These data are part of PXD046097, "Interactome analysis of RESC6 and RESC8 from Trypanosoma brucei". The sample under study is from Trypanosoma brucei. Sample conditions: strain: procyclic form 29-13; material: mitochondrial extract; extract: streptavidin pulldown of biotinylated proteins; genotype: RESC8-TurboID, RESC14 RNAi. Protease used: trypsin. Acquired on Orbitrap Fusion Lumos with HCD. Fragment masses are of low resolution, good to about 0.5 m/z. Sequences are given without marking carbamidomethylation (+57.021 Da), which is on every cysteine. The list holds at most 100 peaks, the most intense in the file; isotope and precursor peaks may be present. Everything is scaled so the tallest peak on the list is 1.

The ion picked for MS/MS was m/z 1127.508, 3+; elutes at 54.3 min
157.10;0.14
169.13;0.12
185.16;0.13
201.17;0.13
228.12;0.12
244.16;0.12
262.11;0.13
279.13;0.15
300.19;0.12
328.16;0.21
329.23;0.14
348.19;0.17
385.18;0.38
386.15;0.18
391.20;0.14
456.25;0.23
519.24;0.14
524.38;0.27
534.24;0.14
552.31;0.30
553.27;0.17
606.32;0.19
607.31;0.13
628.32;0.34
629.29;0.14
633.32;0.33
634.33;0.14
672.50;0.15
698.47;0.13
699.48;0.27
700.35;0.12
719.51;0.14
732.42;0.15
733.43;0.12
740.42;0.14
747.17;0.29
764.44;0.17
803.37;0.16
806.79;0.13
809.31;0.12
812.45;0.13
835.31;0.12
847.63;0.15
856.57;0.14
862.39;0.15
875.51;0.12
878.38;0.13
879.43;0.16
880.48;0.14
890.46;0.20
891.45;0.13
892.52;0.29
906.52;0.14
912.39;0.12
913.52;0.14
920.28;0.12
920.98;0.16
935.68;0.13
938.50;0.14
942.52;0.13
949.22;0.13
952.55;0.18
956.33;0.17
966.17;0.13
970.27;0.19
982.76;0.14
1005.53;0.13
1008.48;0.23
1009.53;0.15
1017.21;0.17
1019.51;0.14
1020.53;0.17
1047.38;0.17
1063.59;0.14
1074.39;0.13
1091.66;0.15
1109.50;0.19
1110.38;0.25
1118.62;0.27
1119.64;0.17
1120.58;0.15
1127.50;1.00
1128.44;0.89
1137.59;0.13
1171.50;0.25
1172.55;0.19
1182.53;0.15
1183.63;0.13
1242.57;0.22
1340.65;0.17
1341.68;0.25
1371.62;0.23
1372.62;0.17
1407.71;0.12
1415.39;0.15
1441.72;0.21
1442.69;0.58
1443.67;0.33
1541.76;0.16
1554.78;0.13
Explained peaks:
519.24: y4
606.32: y5 +S
719.51: y6 +L
879.43: y7 +C
1008.48: y8 +E
1171.50: y9 +Y
1242.57: y10 +A
1371.62: y11 +E
1442.69: y12 +A
1541.76: y13 +V
1415.39: y25++
185.16: b2 +AL
552.31: b5 +ETH
764.44: b7 +PD
892.52: b8 +Q
747.17: b14++
970.27: b18++
1005.53: b19++ +A
157.10: a2
862.39: y7-NH3 or y15-H2O++
1009.53: y8 iso1
1172.55: y9 iso1
1372.62: y11 iso1
1443.67: y12 iso1
Plausible peptides:
1. ALETHPDQGGNKEDFAEVAEAYECLSNEEK 99%
Modified residues: only the fixed ones | Calculated mass: 3379.4787 Da | Share of listed intensity explained: 27% | Bond coverage: 15 of 29 | Taxon: Trypanosoma brucei | Neutral mass: 3379.502 Da | Stretches of unproven order: A1-L2, E3-H5, P6-D7, G9-D14, F15-E17, N27-K30